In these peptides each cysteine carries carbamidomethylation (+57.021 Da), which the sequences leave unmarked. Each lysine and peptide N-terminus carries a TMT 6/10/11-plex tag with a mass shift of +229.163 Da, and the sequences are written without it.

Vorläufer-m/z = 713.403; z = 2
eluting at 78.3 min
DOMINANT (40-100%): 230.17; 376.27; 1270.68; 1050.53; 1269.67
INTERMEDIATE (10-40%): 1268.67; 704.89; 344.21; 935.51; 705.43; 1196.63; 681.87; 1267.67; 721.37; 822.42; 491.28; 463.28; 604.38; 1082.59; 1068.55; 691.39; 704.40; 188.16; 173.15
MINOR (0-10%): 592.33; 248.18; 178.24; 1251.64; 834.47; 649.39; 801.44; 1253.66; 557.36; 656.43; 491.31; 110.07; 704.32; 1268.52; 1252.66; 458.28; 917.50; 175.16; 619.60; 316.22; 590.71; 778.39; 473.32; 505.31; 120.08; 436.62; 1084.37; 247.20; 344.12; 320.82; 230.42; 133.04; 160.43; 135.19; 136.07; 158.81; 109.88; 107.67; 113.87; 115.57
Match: NFTETLDK - almost certain, 99%
Modifications: only the fixed ones; Monoisotopic mass: 1424.7917 Da; Intensity explained: 50%; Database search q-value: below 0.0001; Protein: Acyl-coenzyme A oxidase (ACOX2, A0ABI7YSE2); Location: 554-561; Taxon: Felis catus; Observed mass: 1424.791 Da; Stretches of unproven order: none
Fragment matches:
ion	m/z
imm F	120.08
whole tag	230.17
a1	316.22
b1	344.21
y1	376.27
a2	463.28
b2	491.28
y2	491.31
b3	592.33
y3	604.38
parent-H2O++	704.40
parent-NH3++	704.89
y4	705.43
b4	721.37
b5	822.42
y5	834.47
b6-H2O	917.50
b7	1050.53
y7	1082.59

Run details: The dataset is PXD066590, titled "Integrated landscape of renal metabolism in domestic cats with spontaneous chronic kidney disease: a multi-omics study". Sample source (organism): Felis catus. Recorded for this sample: material: kidney cortex. Proteins were cut into peptides with trypsin. Run on Orbitrap Fusion Lumos.